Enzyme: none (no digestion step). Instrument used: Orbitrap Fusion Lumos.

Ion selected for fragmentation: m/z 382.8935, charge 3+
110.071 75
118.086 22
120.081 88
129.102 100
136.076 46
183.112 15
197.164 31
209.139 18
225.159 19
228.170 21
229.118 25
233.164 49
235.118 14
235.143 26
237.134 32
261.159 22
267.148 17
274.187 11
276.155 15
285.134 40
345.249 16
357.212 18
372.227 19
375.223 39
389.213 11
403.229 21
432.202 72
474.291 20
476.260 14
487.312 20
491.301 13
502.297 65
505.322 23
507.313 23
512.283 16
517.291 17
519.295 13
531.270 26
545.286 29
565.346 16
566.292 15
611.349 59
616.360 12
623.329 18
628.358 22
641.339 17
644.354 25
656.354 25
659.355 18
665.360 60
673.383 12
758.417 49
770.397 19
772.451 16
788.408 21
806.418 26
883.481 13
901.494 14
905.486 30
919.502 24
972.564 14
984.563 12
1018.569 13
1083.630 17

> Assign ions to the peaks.
y1 +V 118.086, y3 +KE 375.223, y4 +V 474.291, y5 +H 611.349, y6 +F 758.417, y7 +F 905.486, y8 +L 1018.569, b5 673.383, b6 +V 772.451, y2-H2O 229.118, y3-H2O 357.212, b2-NH3 225.159, b3-NH3 372.227, b4-NH3 519.295, b5-NH3 656.354, int FFH 432.202, int FFHV 531.270, int LFFH 545.286, H immonium 110.071, F immonium 120.081

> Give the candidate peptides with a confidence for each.
* KLFFHVKEV	99%

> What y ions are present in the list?
y1, y3, y4, y5, y6, y7 and y8.

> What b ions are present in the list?
b5 and b6.

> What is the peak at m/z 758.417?
The ion observed at m/z 758.417 is y6. It represents the last 6 residues (FHVKEV), charge 1+.

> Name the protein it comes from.
Cold shock domain-containing protein E1 (CSDE1, O75534, Homo sapiens), residues 697 to 705.